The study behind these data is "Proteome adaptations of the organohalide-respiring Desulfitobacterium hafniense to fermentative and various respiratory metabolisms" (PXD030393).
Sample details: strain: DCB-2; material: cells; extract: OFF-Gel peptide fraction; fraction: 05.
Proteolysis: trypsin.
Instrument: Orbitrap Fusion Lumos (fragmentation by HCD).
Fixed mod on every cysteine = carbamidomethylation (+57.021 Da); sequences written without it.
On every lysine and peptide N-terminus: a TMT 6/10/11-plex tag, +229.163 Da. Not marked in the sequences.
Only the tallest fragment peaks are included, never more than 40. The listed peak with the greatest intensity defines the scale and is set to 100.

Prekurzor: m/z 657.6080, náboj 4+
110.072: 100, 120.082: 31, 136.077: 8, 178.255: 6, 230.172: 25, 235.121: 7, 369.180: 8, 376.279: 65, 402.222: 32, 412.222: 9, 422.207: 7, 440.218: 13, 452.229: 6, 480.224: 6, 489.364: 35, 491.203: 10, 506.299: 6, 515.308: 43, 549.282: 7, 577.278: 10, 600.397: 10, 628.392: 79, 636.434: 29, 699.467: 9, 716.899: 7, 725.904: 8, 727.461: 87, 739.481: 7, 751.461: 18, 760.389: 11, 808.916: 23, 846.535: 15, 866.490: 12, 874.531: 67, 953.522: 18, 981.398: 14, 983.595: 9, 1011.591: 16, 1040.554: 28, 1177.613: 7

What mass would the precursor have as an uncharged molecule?
Taking the proton mass 1.00728 off the m/z and then multiplying by 4 gives 2626.403 Da.

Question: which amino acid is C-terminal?
It is lysine (K).

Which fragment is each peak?
m/z 376.279: y1 +K
m/z 489.364: y2 +I
m/z 636.434: y3 +F
m/z 751.461: y4 +D
m/z 866.490: y5 +D
m/z 953.522: y6 +S
m/z 1040.554: y7 +S
m/z 1177.613: y8 +H
m/z 760.389: y12²⁺
m/z 808.916: y13²⁺ +P
m/z 402.222: b2 +GD
m/z 515.308: b3 +I
m/z 628.392: b4 +I
m/z 727.461: b5 +V
m/z 874.531: b6 +F
m/z 1011.591: b7 +H
m/z 506.299: b7²⁺
m/z 725.904: b12²⁺
m/z 716.899: b12-H2O²⁺
m/z 600.397: a4
m/z 699.467: a5
m/z 846.535: a6
m/z 983.595: a7
m/z 235.121: int HP
m/z 369.180: int PPSS
m/z 440.218: int PPSSA
m/z 480.224: int PSSAH
m/z 577.278: int PPSSAH
m/z 110.072: imm H
m/z 120.082: imm F
m/z 230.172: whole tag

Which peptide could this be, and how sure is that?
GDIIVFHPPSSAHSSDDFIK, near certain, 99%

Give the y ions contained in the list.
y1, y2, y3, y4, y5, y6, y7, y8, y12 and y13.